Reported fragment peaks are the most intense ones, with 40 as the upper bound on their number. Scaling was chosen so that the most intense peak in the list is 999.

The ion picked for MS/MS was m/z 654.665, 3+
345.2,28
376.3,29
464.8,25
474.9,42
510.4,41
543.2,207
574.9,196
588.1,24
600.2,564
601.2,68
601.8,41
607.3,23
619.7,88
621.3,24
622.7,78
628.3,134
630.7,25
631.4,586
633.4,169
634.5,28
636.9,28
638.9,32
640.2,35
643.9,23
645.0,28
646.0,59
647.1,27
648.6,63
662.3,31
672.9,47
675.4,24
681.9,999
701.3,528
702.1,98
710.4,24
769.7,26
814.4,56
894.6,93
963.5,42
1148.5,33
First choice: (tmt)-TGSAELC(cam)AEITGPDGVR, 90%
Formula: C78[13C]4H137N22[15N]O30S | Share of listed intensity explained: 73% | Bonds covered: 7 of 16 | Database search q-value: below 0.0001 | Protein: Tripartite motif-containing protein 3 (Trim3, Q9R1R2) | Location: 357-373 | Species: Mus musculus | Measured neutral mass: 1960.973 Da
Peak assignments: b11^2+ at 681.9, b10^2+ at 631.4, y6 at 600.2, y7 at 701.3, y5 at 543.2, b9^2+ at 574.9, b16^2+ at 894.6, y6 M+1 at 601.2, y8 at 814.4, b11-H2O^2+ at 672.9, b8^2+ at 510.4, b9 at 1148.5, b12^2+ at 710.4, b5 at 675.4

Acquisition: Source species: Mus musculus. Digest: trypsin. The fragmentation method was CID. The fragment scans are low resolution (about ±0.5 m/z).